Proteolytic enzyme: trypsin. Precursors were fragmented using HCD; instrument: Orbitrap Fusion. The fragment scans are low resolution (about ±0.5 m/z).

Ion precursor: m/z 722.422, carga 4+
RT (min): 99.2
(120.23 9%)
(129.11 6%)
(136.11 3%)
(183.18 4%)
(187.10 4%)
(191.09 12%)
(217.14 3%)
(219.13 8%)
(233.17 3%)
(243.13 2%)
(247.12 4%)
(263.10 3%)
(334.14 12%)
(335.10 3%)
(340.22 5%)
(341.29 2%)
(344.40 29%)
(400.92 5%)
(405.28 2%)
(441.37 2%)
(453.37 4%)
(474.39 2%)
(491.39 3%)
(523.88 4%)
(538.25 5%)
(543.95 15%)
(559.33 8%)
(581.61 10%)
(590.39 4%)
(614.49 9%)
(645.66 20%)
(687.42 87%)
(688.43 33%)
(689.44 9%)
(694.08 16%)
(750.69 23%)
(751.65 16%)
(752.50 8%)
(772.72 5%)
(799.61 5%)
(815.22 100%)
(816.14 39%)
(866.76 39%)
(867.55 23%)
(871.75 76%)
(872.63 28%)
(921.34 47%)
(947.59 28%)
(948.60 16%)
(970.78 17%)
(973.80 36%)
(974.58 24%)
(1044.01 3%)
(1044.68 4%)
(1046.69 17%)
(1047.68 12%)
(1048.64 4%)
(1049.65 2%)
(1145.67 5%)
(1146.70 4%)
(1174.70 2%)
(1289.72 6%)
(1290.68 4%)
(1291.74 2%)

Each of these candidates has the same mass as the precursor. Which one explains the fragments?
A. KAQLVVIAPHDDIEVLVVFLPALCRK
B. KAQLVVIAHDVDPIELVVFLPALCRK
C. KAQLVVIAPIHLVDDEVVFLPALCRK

Answer: B

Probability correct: 99%
Labelled peaks: b(15)++ 815.22, y(6)+ 687.42, b(16)++ 871.75, b(17)++ 921.34, y(6)+ M+1 688.43, y(6)++ 344.40, y(8)+ 947.59, b(14)++ 750.69, b(12)++ 645.66, y(9)+ 1046.69, b(18)++ 970.78, y(8)+ M+1 948.60, b(13)++ 694.08, b(15)+++ 543.95, y(9)+ M+1 1047.68, b(16)+++ 581.61, F immonium 120.23, b(17)+++ 614.49, y(1)-H2O+ 129.11, b(12)+ 1289.72, y(14)++ 799.61, y(7)++ 400.92, y(10)+ 1145.67, b(12)+ M+1 1290.68, y(5)+ 590.39, y(9)++ 523.88, y(10)+ M+1 1146.70, b(2)-NH3+ 183.18, b(19)++ 1044.01, b(11)+ 1174.70, y(8)++ 474.39, b(4)+ 441.37